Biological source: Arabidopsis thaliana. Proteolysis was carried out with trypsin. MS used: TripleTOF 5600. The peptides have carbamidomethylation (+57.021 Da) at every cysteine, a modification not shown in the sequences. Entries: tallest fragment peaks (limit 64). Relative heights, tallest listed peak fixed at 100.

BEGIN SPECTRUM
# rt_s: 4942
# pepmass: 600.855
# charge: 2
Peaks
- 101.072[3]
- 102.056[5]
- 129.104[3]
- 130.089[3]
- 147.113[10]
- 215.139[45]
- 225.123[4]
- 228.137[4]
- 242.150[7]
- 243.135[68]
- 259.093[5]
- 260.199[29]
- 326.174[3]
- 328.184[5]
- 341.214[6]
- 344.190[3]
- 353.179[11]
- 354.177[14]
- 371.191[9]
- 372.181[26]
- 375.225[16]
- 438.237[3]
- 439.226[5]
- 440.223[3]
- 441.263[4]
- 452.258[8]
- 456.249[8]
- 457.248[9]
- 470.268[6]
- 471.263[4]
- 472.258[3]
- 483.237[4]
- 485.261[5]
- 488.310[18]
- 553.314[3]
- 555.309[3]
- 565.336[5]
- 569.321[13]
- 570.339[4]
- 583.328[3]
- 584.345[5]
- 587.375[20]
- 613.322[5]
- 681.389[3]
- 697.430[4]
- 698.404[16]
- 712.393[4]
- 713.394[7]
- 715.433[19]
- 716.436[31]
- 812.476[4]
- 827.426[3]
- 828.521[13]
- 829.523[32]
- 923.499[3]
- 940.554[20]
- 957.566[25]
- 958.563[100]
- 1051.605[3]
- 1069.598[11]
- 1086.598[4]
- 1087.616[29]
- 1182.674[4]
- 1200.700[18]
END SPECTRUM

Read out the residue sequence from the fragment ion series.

The neutral mass of the precursor (m/z 600.855, 2+) is 1199.695 Da.

The y ions, taken from the C-terminus, build up from water plus a proton (19.018):
y1 147.113: +128.095 = K
y3 375.225: +228.112 = a gap that fits D + L/I, or E + V, or M + P (order open)
y4 488.310: +113.085 = L/I
y5 587.375: +99.065 = V
y6 715.433: +128.058 = Q
y8 958.563: +243.130 = a gap that fits D + K, or R + S (order open)
y9 1087.616: +129.053 = E
Step from the final y ion to the whole peptide (MH+): 113.09 = L/I

b series, N-terminal residue first, counted from a proton (1.007):
b2 243.135: +242.128 = a gap that fits E + L/I, or K + N (order open)
b? 713.394: +470.259 = a gap, not read here

Combined: LE[243.130 Da]QVL[228.112 Da]K. These steps give only the mass of each gap. Read L as L or I.

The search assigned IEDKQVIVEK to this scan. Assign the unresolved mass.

- DK: calculated 243.122, observed 243.130
- VE: calculated 228.111, observed 228.112
Peptide mass: 1199.676 Da (calculated).

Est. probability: 0.98
Fragment matches: 101.072 = immonium Q, 102.056 = immonium E, 129.104 = y1-18, 130.089 = y1-17, 147.113 = y1, 215.139 = a2, 225.123 = b2-18, 228.137 = internal QV, 243.135 = b2, 375.225 = y3, 471.263 = y8-17^2, 488.310 = y4, 570.339 = y5-17, 587.375 = y5, 697.430 = y6-18, 698.404 = y6-17, 713.394 = b6, 715.433 = y6, 940.554 = y8-18, 958.563 = y8, 1069.598 = y9-18, 1087.616 = y9
Probably mixed in: LEELQVLDIK (2+, m/z 600.36): 260.199 = y2, 372.181 = b3, 485.261 = b4, 613.322 = b5, 712.393 = b6, 828.521 = y7, 957.566 = y8